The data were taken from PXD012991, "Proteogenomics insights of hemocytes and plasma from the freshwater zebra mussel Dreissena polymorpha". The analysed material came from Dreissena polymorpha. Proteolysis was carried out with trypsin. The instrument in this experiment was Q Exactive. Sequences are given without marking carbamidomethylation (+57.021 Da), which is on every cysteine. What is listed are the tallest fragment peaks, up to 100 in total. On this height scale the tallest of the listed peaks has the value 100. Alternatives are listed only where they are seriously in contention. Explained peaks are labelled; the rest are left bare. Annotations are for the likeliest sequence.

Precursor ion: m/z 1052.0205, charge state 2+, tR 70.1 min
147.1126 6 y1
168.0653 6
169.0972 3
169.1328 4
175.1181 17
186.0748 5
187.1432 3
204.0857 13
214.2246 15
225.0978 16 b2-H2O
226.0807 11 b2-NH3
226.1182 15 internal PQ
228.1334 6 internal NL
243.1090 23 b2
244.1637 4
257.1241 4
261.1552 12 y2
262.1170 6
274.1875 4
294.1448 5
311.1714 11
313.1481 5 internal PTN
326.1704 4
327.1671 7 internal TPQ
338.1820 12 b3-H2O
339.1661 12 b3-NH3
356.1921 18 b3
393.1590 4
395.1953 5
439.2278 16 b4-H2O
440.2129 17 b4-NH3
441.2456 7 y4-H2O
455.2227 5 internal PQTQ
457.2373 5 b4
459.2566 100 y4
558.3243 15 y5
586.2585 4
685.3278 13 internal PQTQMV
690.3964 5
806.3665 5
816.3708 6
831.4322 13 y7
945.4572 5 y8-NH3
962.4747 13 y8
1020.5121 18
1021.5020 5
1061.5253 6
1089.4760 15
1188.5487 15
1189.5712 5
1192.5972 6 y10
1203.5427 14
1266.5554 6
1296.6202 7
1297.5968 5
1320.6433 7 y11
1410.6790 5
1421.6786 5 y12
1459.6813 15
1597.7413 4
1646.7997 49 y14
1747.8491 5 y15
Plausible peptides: {"QNLTPQTQMVMCIVPTNK": 0.99}
Formula: C88H151N25O28S3
Error: -2.8 ppm
Matched intensity: 63%
Bonds covered: 12 of 17
Species: Dreissena polymorpha
Observed mass: 2102.026 Da